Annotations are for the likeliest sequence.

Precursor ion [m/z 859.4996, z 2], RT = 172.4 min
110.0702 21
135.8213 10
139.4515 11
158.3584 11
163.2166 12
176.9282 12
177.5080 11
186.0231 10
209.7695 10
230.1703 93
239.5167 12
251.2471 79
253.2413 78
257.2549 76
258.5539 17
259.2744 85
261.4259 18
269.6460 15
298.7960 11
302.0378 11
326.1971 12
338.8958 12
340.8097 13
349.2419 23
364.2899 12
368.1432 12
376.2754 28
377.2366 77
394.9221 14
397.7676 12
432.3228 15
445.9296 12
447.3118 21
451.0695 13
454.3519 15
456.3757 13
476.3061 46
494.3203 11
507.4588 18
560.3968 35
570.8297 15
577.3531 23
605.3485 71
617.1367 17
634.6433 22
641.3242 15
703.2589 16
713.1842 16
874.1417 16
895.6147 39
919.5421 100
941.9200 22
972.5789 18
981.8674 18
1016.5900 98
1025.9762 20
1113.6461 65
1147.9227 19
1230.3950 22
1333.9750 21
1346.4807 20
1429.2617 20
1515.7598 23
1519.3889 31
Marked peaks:
cleaved tag: 230.1703
a1: 349.2419
y1: 376.2754
b1: 377.2366
y2: 447.3118
b2: 476.3061
y3: 560.3968
a3: 577.3531
b3: 605.3485
PPFDLA internal: 641.3242
y6: 919.5421
y7: 1016.5900
y8: 1113.6461
Possible sequences:
  (tmt)-FVEPPPFDLAK(tmt) - 0.99
Molecular formula: C78[13C]8H130N14[15N]2O20 | Bonds covered: 8 of 10 | Protein match: Dynein axonemal heavy chain 7 (MGAL_10B016039, A0A8B6FCI2) | Precursor neutral mass: 1716.985 Da | Residues whose order the peaks leave open: P6-D8

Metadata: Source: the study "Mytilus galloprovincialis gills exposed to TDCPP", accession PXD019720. The sample material stems from Mytilus galloprovincialis. The enzyme used for digestion was trypsin. The experiment used LTQ Orbitrap Elite as its mass spectrometer.